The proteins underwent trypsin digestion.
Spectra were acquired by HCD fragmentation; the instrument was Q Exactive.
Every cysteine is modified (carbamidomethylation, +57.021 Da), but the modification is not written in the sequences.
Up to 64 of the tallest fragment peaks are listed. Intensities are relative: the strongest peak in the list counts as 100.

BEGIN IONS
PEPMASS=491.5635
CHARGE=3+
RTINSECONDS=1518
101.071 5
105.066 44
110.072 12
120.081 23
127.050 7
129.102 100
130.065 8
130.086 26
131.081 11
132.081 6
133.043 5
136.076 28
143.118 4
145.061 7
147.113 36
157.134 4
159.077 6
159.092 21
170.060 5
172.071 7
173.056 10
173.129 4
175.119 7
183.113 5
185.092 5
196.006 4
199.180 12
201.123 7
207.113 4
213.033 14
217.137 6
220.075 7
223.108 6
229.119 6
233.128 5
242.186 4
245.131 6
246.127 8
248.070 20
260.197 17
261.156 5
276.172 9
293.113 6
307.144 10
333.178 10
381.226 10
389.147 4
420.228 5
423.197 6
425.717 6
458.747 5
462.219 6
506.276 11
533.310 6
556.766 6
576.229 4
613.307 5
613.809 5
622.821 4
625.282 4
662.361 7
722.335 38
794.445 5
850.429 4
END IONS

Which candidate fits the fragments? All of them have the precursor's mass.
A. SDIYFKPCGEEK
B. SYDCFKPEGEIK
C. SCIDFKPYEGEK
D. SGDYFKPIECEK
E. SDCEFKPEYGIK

C
Matched b and y fragment ions: 2 for A, 2 for B, 10 for C, 2 for D and 2 for E.

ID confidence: 0.99
Matched peaks:
120.081 imm(F)
129.102 y_1-H2O
130.086 y_1-NH3
133.043 imm(C(cam))
136.076 imm(Y)
147.113 y_1
220.075 a_2
248.070 b_2
333.178 y_3
389.147 int CID
425.717 y_7++
462.219 y_4
556.766 y_9++
576.229 int PYEGE
613.307 y_10++
613.809 y_10++ isotope
625.282 y_5
722.335 y_6
850.429 y_7